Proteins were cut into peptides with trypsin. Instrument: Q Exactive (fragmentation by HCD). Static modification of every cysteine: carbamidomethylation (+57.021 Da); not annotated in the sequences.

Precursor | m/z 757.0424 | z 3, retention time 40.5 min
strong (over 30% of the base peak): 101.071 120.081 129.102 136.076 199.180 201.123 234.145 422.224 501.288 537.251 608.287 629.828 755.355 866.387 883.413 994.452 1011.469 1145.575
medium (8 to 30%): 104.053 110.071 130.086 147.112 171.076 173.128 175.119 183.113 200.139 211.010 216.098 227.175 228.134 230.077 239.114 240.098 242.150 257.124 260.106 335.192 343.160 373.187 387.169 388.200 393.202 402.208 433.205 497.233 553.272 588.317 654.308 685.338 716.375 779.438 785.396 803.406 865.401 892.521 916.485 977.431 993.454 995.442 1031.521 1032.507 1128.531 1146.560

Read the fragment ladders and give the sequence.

Precursor m/z = 757.0424, charge = 3+, neutral mass = 2268.105 Da.

In the y series, reading runs from the C-terminus and begins at water plus a proton (19.018):
y1 147.112: +128.094 = K
y2 234.145: +87.033 = S
y3 335.192: +101.047 = T
y4 422.224: +87.032 = S
y5 537.251: +115.027 = D
y6 608.287: +71.036 = A
y7 755.355: +147.068 = F
y8 883.413: +128.058 = Q
y9 1011.469: +128.056 = Q
Last y -> MH+ (whole peptide): 1257.64 = residues left unassigned

b series | from N-terminus | start H+ (1.007):
b? 388.200: +387.193 = residues left unassigned
b? 501.288: +113.088 = L/I
b? 588.317: +87.029 = S
b? 716.375: +128.058 = Q
b? 803.406: +87.031 = S
b? 916.485: +113.079 = L/I
b? 1031.521: +115.036 = D
b? 1145.575: +114.054 = N

From b 1145.575, y 1011.469 and the neutral mass: 113.08 = L/I

Result: {387.193}LSQSLDNLQQFADSTSK, incomplete where a mass is shown. Leu and Ile weigh the same, so both are written L.

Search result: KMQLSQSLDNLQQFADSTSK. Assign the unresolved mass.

387.193: KMQ, 387.194 by calculation
Calculated mass 2268.106 Da; observed 2268.105 Da.

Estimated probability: 0.99
Fragment annotation: y1-18 129.102 | y7 755.355 | y6 608.287 | y8 883.413 | y4 422.224 | F immonium 120.081 | y8-17 866.387 | y9-17 994.452 | y2 234.145 | Q immonium 101.071 | y5 537.251 | b4 501.288 | b11^2+ 629.828 | LS internal 201.123 | y9 1011.469 | b10 1145.575 | y1 147.112 | QL internal 242.150 | b6 716.375 | NL-28 internal 200.139 | DN internal 230.077 | b9 1031.521 | b7 803.406 | LS-28 internal 173.128 | SQ internal 216.098 | y9-18^2+ 497.233 | b8 916.485 | b3 388.200 | y1-17 130.086 | y8-18 865.401 | b7-18^2+ 393.202 | LS-18 internal 183.113 | LDN internal 343.160 | y3 335.192 | b7-18 785.396 | y8-18^2+ 433.205 | b12-17^2+ 685.338 | b5 588.317 | MQ internal 260.106 | NL internal 228.134 | M immonium 104.053 | MQL internal 373.187 | b10-17 1128.531 | QQ internal 257.124 | b7^2+ 402.208 | y9-18 993.454